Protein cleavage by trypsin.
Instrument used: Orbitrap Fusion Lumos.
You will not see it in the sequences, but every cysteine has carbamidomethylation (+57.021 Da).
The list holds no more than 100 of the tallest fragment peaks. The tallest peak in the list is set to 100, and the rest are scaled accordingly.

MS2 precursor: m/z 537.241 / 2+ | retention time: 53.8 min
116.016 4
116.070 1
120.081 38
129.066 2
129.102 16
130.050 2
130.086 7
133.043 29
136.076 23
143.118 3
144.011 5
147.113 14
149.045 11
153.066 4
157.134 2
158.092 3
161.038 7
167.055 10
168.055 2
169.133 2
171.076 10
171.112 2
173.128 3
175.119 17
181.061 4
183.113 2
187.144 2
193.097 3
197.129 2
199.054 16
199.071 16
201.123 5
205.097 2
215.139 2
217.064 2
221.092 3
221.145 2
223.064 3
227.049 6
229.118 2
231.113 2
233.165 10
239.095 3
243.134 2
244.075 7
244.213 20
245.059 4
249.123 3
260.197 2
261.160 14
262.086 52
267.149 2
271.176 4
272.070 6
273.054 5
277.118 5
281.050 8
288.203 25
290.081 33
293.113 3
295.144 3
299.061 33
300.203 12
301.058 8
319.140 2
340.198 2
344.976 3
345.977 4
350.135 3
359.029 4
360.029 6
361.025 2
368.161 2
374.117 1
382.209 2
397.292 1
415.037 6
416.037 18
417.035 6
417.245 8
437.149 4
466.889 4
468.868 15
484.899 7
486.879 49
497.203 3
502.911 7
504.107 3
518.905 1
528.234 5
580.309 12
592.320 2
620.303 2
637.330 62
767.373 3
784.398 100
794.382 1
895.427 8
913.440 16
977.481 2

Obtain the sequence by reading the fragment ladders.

The precursor ion (m/z 537.241, charge 2+) has a neutral mass of 1072.467 Da.

The y series goes from the C-terminus, and its starting value is water plus a proton (19.018):
y1 175.119: +156.101 = R
y2 288.203: +113.084 = L/I
y3 417.245: +129.042 = E
y4 580.309: +163.064 = Y
y5 637.330: +57.021 = G
y6 784.398: +147.068 = F
y7 913.440: +129.042 = E
Taking the last y ion from MH+ leaves 160.03 = C(+57.02)

b ions, from the N-terminus, starting at a proton (1.007):
b2 290.081: +289.074 = a gap that could be C(+57.02) + E
b3 437.149: +147.068 = F

The matching peptide is CEFGYELR; 1072.465 Da is its calculated mass. These steps cannot tell L from I.

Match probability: 99%
Annotation: Imm-F = 120.081 | a1 = 133.043 | Imm-Y = 136.076 | y1-NH3 = 158.092 | y1 = 175.119 | GY-CO internal = 193.097 | FG internal = 205.097 | EL-CO internal = 215.139 | GY internal = 221.092 | EL internal = 243.134 | EF-CO internal = 249.123 | a2 = 262.086 | y2-NH3 = 271.176 | b2-H2O = 272.070 | EF internal = 277.118 | y2 = 288.203 | b2 = 290.081 | YE internal = 293.113 | GYE internal = 350.135 | FGY internal = 368.161 | y3 = 417.245 | b3 = 437.149 | EFGY internal = 497.203 | prec-H2O^2+ = 528.234 | y4 = 580.309 | y5-NH3 = 620.303 | y5 = 637.330 | y6-NH3 = 767.373 | y6 = 784.398 | y7-H2O = 895.427 | y7 = 913.440